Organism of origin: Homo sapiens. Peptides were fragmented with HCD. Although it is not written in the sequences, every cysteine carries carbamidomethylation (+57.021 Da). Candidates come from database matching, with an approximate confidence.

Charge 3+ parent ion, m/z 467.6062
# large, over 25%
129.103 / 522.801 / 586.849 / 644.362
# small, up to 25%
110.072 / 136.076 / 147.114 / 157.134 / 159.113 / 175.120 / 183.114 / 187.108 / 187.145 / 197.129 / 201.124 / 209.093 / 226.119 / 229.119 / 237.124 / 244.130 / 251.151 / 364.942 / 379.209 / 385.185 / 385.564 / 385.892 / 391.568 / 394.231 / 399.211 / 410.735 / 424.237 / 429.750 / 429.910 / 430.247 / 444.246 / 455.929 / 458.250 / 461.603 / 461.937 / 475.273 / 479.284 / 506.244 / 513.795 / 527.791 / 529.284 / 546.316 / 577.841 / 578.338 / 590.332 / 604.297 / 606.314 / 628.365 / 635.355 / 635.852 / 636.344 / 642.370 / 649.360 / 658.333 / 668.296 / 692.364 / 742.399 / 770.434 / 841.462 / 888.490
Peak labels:
175.120  y1
475.273  y4
546.316  y5
394.231  y7++
429.750  y8++
479.284  y9++
522.801  y10++
586.849  y11++
391.568  y11+++
644.362  y12++
429.910  y12+++
229.119  b2
444.246  b4
458.250  y4-NH3
529.284  y5-NH3
642.370  y6-NH3
770.434  y7-NH3
841.462  y8-NH3
513.795  y10-H2O++
577.841  y11-H2O++
578.338  y11-NH3++
635.355  y12-H2O++
635.852  y12-NH3++
201.124  a2
461.603  precursor-H2O+++
159.113  internal SV-CO
187.108  internal SV
244.130  internal DK
430.247  y12+++ 13C
461.937  precursor-H2O+++ 13C
Top hit: LDKSVAQLAGSRR (prob. 99%)
Theoretical neutral mass: 1399.7896 Da
Matched intensity: 72%
Protein: Pleckstrin homology domain-containing family O member 1 (PLEKHO1, Q53GL0)
Residues: 211-223
Protein's organism: Homo sapiens
Precursor neutral mass: 1399.797 Da